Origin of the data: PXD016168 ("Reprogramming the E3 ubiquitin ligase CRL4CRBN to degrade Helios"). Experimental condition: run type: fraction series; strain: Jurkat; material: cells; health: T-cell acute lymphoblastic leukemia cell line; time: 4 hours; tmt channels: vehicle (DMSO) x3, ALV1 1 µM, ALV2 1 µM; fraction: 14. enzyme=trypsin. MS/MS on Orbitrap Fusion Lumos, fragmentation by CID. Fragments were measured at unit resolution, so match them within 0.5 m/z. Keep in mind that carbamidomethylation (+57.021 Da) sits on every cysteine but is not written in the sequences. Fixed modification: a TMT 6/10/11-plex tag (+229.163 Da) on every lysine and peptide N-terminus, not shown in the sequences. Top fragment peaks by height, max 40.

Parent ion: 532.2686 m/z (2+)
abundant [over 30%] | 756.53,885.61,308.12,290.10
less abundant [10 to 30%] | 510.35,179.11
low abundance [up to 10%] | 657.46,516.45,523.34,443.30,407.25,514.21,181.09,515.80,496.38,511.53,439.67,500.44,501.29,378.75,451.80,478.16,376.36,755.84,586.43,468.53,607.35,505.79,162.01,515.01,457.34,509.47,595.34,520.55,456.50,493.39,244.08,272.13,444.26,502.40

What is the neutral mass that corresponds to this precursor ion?
1062.523 Da, which is the difference m/z − 1.00728 multiplied by 2.

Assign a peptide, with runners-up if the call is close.
INEAVEC
Probability: 0.99

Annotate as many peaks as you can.
756.53 b5, 885.61 b6, 308.12 y2, 290.10 y2-H2O, 179.11 y1, 657.46 b4, 523.34 precursor-H2O(2+), 407.25 y3

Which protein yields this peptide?
Bifunctional glutamate/proline--tRNA ligase (EPRS1, P07814), residues 850 to 856.

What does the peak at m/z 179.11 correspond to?
Peak m/z 179.11 -> y1: the last residue (C), charge 1+.